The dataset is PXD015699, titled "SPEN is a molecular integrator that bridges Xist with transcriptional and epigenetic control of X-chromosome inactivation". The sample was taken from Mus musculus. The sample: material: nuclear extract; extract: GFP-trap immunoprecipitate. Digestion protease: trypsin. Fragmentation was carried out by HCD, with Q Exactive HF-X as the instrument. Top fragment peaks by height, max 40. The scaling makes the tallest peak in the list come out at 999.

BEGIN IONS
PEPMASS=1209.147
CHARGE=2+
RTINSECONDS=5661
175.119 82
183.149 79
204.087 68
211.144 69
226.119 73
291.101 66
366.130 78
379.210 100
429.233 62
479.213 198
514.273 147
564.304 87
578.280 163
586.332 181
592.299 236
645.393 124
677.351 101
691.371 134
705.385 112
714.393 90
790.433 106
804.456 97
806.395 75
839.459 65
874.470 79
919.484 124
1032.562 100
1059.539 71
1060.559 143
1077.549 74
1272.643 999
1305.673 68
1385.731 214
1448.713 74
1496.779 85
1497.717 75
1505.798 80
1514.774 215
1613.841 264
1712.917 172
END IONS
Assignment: LISDYIVVEIPDSVNDLQGTVK (0.90)
Calculated monoisotopic mass: 2416.2737 Da
Explained intensity: 63%
Cleavages seen: 10 of 21
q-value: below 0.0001
From protein: Germinal-center associated nuclear protein (Mcm3ap, Q9WUU9)
Measured neutral mass: 2416.279 Da
What each peak is:
y12 1272.643
y15 1613.841
b5 592.299
y14 1514.774
y13 1385.731
int. ISDY 479.213
y16 1712.917
y10 1060.559
y6 645.393
b6 705.385
b9 1032.562
b7 804.456
a5 564.304
y14-H2O 1496.779
int. IP-CO 183.149
y8 874.470
int. SDY 366.130
int. IP 211.144
b4 429.233